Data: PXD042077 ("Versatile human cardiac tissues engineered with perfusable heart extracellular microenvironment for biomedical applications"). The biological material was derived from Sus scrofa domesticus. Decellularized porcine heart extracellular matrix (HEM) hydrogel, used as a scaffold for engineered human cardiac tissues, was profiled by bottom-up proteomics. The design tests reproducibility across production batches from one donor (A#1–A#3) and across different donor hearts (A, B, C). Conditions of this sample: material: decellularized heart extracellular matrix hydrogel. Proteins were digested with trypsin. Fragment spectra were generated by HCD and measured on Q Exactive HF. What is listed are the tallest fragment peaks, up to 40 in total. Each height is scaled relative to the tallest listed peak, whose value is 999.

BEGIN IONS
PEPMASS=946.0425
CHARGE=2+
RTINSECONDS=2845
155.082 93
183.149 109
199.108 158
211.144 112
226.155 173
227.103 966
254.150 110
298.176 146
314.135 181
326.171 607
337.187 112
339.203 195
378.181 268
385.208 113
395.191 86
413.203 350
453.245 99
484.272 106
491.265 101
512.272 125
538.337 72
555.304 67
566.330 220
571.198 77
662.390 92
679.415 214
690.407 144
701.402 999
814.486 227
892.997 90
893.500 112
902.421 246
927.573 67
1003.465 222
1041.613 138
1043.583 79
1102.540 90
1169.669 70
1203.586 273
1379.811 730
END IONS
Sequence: VSPEVPLQNLLPLIC(+57.02)AK (0.99)
Modified residues: carbamidomethylation on C15
Formula: C86H147N21O24S
Monoisotopic mass: 1890.0649 Da
Share of listed intensity explained: 58%
Residues the ladder does not order: V1-E4, P6-L7, P12-L13, C15-K17
Peak labels: int. SPE = 314.135 | int. PEV = 326.171 | int. PLQ = 339.203 | y3 = 378.181 | a4 = 385.208 | b4-H2O = 395.191 | b4 = 413.203 | int. PLQN = 453.245 | y4 = 491.265 | b5 = 512.272 | int. PLQNL = 566.330 | int. PLQNLL = 679.415 | y12^2 = 690.407 | y6 = 701.402 | y7 = 814.486 | y8 = 927.573 | y9 = 1041.613 | y10 = 1169.669 | y12 = 1379.811